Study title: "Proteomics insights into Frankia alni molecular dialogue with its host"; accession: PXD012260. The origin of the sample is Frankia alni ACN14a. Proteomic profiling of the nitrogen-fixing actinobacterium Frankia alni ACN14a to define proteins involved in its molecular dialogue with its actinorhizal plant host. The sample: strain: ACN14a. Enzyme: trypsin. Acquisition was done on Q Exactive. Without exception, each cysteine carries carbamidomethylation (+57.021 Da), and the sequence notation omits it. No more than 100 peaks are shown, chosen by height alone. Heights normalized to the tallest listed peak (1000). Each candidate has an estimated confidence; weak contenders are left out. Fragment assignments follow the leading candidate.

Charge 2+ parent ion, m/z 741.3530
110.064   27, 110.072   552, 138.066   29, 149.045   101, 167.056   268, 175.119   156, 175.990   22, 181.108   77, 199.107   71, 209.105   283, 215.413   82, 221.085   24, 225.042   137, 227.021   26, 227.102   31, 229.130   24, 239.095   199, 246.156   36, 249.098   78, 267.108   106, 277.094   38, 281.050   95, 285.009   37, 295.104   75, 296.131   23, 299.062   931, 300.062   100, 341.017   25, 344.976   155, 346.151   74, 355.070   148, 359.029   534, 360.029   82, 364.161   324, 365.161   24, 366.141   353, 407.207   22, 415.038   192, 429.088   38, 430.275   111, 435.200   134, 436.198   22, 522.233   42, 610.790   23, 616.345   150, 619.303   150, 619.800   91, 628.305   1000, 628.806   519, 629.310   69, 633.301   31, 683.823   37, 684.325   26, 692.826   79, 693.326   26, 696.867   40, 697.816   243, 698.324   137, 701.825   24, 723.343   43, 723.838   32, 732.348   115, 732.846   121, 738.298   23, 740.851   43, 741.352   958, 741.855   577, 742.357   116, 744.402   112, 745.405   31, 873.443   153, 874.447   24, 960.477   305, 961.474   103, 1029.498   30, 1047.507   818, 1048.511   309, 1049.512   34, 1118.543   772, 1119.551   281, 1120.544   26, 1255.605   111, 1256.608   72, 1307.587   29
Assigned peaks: 110.072 imm H | 175.119 y1 | 181.108 int. HA-CO | 199.107 a2 | 209.105 int. HA | 227.102 b2 | 229.130 y2-NH3 | 246.156 y2 | 249.098 int. EH-H2O | 267.108 int. EH | 346.151 b3-H2O | 364.161 b3 | 365.161 b3 isotope | 407.207 a4 | 430.275 y4 | 435.200 b4 | 522.233 b5 | 616.345 y6 | 619.303 y12-H2O++ | 619.800 y12-H2O++ isotope | 628.305 y12++ | 628.806 y12++ isotope | 629.310 y12++ 2nd isotope | 683.823 y13-H2O++ | 684.325 y13-H2O++ isotope | 692.826 y13++ | 693.326 y13++ isotope | 732.348 parent-H2O++ | 732.846 parent-NH3++ | 738.298 b7 | 741.352 parent++ | 741.855 parent++ isotope | 742.357 parent++ 2nd isotope | 744.402 y7 | 745.405 y7 isotope | 873.443 y8 | 874.447 y8 isotope | 960.477 y9 | 961.474 y9 isotope | 1029.498 y10-H2O | 1047.507 y10 | 1048.511 y10 isotope | 1049.512 y10 2nd isotope | 1118.543 y11 | 1119.551 y11 isotope | 1255.605 y12 | 1256.608 y12 isotope | 1307.587 b13
Ranking:
1) PEHASSEQGEALAR, probability 99%
Elemental formula: C60H96N20O24; Calculated monoisotopic mass: 1480.6906 Da; Precursor error: +0.5 ppm; Explained intensity: 68%; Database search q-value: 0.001; Taxon: Frankia alni; Order taken from the database: G9-E10, A11-L12